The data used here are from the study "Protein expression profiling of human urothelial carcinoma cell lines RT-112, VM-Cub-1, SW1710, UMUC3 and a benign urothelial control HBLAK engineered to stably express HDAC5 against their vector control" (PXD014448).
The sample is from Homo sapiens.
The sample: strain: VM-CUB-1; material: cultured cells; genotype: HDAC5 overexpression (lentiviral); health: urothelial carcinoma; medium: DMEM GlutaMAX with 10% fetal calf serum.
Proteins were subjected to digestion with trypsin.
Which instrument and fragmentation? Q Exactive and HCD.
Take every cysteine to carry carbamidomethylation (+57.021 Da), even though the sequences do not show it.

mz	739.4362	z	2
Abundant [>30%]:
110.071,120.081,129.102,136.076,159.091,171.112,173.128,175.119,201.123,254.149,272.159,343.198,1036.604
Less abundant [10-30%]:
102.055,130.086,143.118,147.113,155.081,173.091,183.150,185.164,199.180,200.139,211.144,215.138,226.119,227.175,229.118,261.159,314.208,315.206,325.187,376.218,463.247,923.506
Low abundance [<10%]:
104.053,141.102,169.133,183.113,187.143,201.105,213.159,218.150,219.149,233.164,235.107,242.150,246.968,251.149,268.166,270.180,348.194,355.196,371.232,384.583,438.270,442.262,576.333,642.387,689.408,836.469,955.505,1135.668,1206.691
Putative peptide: ATVAVLSFILSSAAK - 99%
Elemental formula: C68H116N16O20; Precursor mass error: +1.8 ppm; Intensity explained: 64%; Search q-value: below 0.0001; From protein: COMM domain-containing protein 4 (COMMD4, Q9H0A8); Position in protein: 67-81; Measured neutral mass: 1476.858 Da; Stretches of unproven order: A1-T2, S12-A13
Peak annotations: 120.08 immonium F, 129.10 y1-H2O, 130.09 y1-NH3, 143.12 internal VA-CO, 147.11 y1, 155.08 b2-H2O, 171.11 internal VA, 173.09 b2, 185.16 internal VL-CO, 199.18 internal IL-CO, 200.14 y2-H2O, 201.12 y2-NH3, 213.16 internal VL, 218.15 y2, 227.18 internal IL, 233.16 internal FI-CO, 235.11 internal SF, 254.15 b3-H2O, 261.16 internal FI, 270.18 internal VAV, 272.16 b3, 314.21 internal ILS, 325.19 b4-H2O, 343.20 b4, 376.22 y4, 442.26 b5, 463.25 y5, 576.33 y6, 642.39 b7, 689.41 y7, 923.51 y9, 1036.60 y10, 1135.67 y11, 1206.69 y12